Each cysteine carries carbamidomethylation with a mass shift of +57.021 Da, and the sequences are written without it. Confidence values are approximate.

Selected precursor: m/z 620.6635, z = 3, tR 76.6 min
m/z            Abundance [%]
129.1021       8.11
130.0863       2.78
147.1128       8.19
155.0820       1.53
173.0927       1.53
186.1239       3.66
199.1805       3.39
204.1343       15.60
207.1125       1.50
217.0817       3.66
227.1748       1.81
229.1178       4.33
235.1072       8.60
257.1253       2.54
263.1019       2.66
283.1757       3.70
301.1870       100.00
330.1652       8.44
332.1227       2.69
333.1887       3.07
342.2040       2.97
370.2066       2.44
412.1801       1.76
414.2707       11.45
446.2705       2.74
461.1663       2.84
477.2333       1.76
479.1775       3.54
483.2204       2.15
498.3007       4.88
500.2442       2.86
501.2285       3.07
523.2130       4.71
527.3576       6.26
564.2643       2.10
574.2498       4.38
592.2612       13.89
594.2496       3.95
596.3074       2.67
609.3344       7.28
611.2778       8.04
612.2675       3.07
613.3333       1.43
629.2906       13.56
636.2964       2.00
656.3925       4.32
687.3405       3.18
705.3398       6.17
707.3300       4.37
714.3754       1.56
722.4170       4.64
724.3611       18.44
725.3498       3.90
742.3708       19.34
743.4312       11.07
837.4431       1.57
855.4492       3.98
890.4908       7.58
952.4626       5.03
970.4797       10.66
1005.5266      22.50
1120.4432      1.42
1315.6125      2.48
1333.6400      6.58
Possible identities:
1. EDKGAQLIDFSELIPGK (99%)
Modifications: none
Molecular formula: C83H134N20O28
Monoisotopic mass: 1858.9676 Da
Precursor mass error: +0.6 ppm
Share of listed intensity explained: 81%
From protein: arginine--tRNA ligase (SMACR_08028, A0A8S8ZRE2)
Residues: 432-448
Organism: Sordaria macrospora
Observed mass: 1858.969 Da
Order taken from the database: E1-A5
Explained peaks: 129.1021: y1-H2O | 130.0863: y1-NH3 | 147.1128: y1 | 155.0820: int PG | 186.1239: y2-H2O | 199.1805: int LI-CO | 204.1343: y2 | 207.1125: int FS-CO | 217.0817: a2 | 227.1748: int LI | 229.1178: int ID | 235.1072: int FS | 257.1253: int GAQ | 263.1019: int DF | 283.1757: y3-H2O | 301.1870: y3 | 330.1652: int SEL | 342.2040: int LID | 370.2066: int GAQL | 412.1801: b4-H2O | 414.2707: y4 | 477.2333: b9-NH3++ | 479.1775: int DFSE | 483.2204: b5-H2O | 501.2285: b5 | 527.3576: y5 | 611.2778: b6-H2O | 612.2675: b6-NH3 | 629.2906: b6 | 656.3925: y6 | 714.3754: a7 | 724.3611: b7-H2O | 725.3498: b7-NH3 | 742.3708: b7 | 743.4312: y7 | 837.4431: b8-H2O | 855.4492: b8 | 890.4908: y8 | 952.4626: b9-H2O | 970.4797: b9 | 1005.5266: y9 | 1315.6125: b12-H2O | 1333.6400: b12
Another precursor seems to contribute: FGGEEEM(ox)AGTILYLASR [z=3] - 333.1887: y3 | 446.2705: y4 | 609.3344: y5 | 722.4170: y6

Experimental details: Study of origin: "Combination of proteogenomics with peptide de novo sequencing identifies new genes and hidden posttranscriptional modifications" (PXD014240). The sample is from Sordaria macrospora. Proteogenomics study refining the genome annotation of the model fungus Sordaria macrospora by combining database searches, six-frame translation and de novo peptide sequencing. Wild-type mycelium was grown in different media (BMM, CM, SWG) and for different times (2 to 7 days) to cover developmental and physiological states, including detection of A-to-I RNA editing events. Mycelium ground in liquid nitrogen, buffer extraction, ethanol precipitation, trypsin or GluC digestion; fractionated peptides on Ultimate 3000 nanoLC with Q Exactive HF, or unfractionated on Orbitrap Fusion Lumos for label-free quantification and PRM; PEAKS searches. Enzyme: trypsin.